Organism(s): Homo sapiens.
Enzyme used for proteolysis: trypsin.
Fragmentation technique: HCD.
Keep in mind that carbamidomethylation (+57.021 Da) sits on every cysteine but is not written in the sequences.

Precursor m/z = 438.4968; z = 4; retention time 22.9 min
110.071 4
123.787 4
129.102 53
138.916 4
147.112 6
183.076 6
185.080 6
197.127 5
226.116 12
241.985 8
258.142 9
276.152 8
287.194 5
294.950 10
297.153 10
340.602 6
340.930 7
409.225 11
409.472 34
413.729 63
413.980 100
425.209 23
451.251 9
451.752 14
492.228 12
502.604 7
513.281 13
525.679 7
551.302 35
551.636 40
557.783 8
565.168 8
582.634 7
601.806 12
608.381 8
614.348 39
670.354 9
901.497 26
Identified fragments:
147.112,y(1)
276.152,y(2)
492.228,y(4)
901.497,y(8)
451.251,y(8)++
614.348,y(11)++
551.302,y(15)+++
413.729,y(15)++++
197.127,b(2)
129.102,y(1)-H2O
258.142,y(2)-H2O
297.153,internal PQA
413.980,y(15)++++ isotope
551.636,y(15)+++ isotope
Putative peptide: VPQAQPTKPALKSEEK, probability 90%
PTMs: none
Formula: C77H131N21O25
Calculated monoisotopic mass: 1749.9625 Da
Explained intensity: 64%
From protein: Double-stranded RNA-binding protein Staufen homolog 1 (STAU1, O95793)
Taxon: Homo sapiens
Observed mass: 1749.958 Da